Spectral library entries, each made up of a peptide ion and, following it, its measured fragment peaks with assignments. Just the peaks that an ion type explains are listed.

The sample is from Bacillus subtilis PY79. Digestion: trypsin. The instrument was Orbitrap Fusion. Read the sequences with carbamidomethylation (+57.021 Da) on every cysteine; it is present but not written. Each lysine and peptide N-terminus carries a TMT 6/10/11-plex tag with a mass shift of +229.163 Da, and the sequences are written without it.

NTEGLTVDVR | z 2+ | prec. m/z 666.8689
102.055/2% = imm(E)
158.093/6% = y1-NH3
175.119/28% = y1
201.124/3% = internal-TV
215.140/2% = internal-LT
230.171/31% = whole tag
257.162/7% = y2-NH3
274.188/100% = y2
316.219/3% = a1
344.214/9% = b1
372.189/2% = y3-NH3
417.267/4% = a2
445.262/6% = b2
546.310/4% = a3
574.305/12% = b3
631.327/20% = b4
658.361/3% = precursor-NH3²⁺
716.416/10% = a5
744.411/18% = b5
759.438/8% = y7
817.462/3% = a6
827.449/8% = b6-H2O
845.459/16% = b6
888.477/5% = y8
926.518/2% = b7-H2O
944.527/3% = b7
989.528/6% = y9
1041.536/3% = b8-H2O
1042.529/6% = b8-NH3
1059.554/40% = b8
Match confidence: secure

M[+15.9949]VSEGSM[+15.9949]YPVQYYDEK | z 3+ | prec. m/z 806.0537
101.071/15% = imm(Q)
136.076/76% = imm(Y)
230.170/100% = whole tag
325.187/22% = internal-PVQ
376.276/63% = y1
476.275/16% = b2
505.320/52% = y2
545.298/10% = b3-H2O
563.307/11% = b3
620.347/42% = y3
628.349/9% = b4-CH4SO
674.340/11% = b4-H2O
685.374/13% = b5-CH4SO
692.350/12% = b4
749.375/18% = b5
772.404/25% = b6-CH4SO
783.411/60% = y4
818.393/46% = b6-H2O
836.404/36% = b6
919.442/42% = b7-CH4SO
946.474/49% = y5
965.429/13% = b7-H2O
983.442/35% = b7
1057.513/18% = y6-NH3
1074.533/11% = y6
1082.504/27% = b8-CH4SO
1146.505/19% = b8
1270.655/9% = y8
Match confidence: secure

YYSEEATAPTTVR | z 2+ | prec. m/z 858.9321
136.076/7% = imm(Y)
175.119/25% = y1
230.170/100% = whole tag
365.239/15% = a1
393.234/30% = b1
528.304/6% = a2
556.303/14% = b2
573.336/7% = y5
643.333/7% = b3
772.372/11% = b4
901.417/18% = b5
945.500/8% = y9
972.452/14% = b6
1073.503/16% = b7
1144.534/10% = b8
1161.578/6% = y11
1324.640/4% = y12
Match confidence: secure

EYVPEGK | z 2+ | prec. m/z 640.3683
136.076/7% = imm(Y)
230.171/46% = whole tag
331.219/14% = a1
359.214/42% = b1
376.277/16% = y1
433.298/23% = y2
494.283/19% = a2
522.278/69% = b2
562.341/6% = y3
593.351/21% = a3
621.346/43% = b3
659.394/100% = y4
758.463/10% = y5
819.446/3% = a5
847.442/6% = b5
921.526/8% = y6
Match confidence: secure

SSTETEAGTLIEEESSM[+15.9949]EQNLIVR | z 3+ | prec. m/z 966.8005
102.055/11% = imm(E)
175.119/35% = y1
213.088/9% = internal-TE-H2O
215.140/5% = internal-TL
230.171/26% = whole tag
231.098/7% = internal-TE
241.083/10% = internal-EE-H2O
243.135/7% = internal-IE
257.162/5% = y2-NH3
259.093/6% = internal-EE
274.188/22% = y2
317.202/5% = b1
387.272/22% = y3
404.236/5% = b2
500.357/12% = y4
505.284/12% = b3
606.330/5% = a4
614.400/15% = y5
634.326/46% = b4
717.365/38% = b5-H2O
735.375/42% = b5
742.459/20% = y6
836.422/16% = a6
846.408/48% = b6-H2O
864.417/100% = b6
871.501/23% = y7
935.454/63% = b7
954.539/14% = y8-CH4SO
974.467/5% = b8-H2O
992.476/52% = b8
1041.571/27% = y9-CH4SO
1065.528/15% = a9
1075.513/90% = b9-H2O
1093.523/65% = b9
1128.602/41% = y10-CH4SO
1178.612/6% = a10
1188.597/21% = b10-H2O
1192.597/7% = y10
1206.609/20% = b10
1257.646/18% = y11-CH4SO
1386.686/13% = y12-CH4SO
1515.731/10% = y13-CH4SO
Match confidence: probable

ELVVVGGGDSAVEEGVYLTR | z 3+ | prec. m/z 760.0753
102.055/7% = imm(E)
136.076/33% = imm(Y)
175.119/22% = y1
230.078/13% = internal-GGD
230.170/39% = whole tag
287.099/8% = internal-GGGD
359.214/9% = b1
389.252/7% = y3
472.298/25% = b2
543.372/6% = a3
552.315/14% = y4
571.367/69% = b3
670.436/100% = b4
708.406/29% = y6
769.504/48% = b5
826.525/18% = b6
837.449/28% = y7
883.547/9% = b7
948.481/8% = y8-H2O
966.492/46% = y8
1055.591/6% = b9
1065.558/21% = y9
1136.596/9% = y10
Match confidence: secure